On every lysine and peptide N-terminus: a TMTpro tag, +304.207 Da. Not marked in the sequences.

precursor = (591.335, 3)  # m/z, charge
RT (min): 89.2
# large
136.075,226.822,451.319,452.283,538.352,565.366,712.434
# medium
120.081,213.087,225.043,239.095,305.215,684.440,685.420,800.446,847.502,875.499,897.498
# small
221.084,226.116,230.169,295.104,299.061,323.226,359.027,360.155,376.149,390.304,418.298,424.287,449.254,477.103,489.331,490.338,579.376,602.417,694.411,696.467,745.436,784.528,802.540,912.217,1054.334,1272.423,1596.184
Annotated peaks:
565.366,b2
712.434,b3
451.319,y1
538.352,y2
452.283,b1
136.075,Y immonium
685.420,y3
120.081,F immonium
213.087,int. PD
800.446,y4
684.440,a3
897.498,y5
875.499,b4
847.502,a4
305.215,whole tag
449.254,y5^2
424.287,a1
360.155,int. PDF
376.149,int. YPD
Candidates:
1) FLFYPDFSK - 99%
Modifications: only the fixed ones
Formula: C76[13C]14H128N12[15N]4O20
Explained intensity: 64%
Bonds covered: 8 of 8
Taxon: Bdellovibrio bacteriovorus
Measured neutral mass: 1770.983 Da

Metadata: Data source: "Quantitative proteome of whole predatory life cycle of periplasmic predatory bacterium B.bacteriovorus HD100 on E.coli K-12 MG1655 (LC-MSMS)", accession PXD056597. Taxonomy: Bdellovibrio bacteriovorus HD100. Experimental condition: strain: HD100 and K-12 MG1655; material: cell pellet; genotype: wild type; medium: Ca/HEPES buffer. Protein cleavage by trypsin. Data acquired on Orbitrap Fusion Lumos.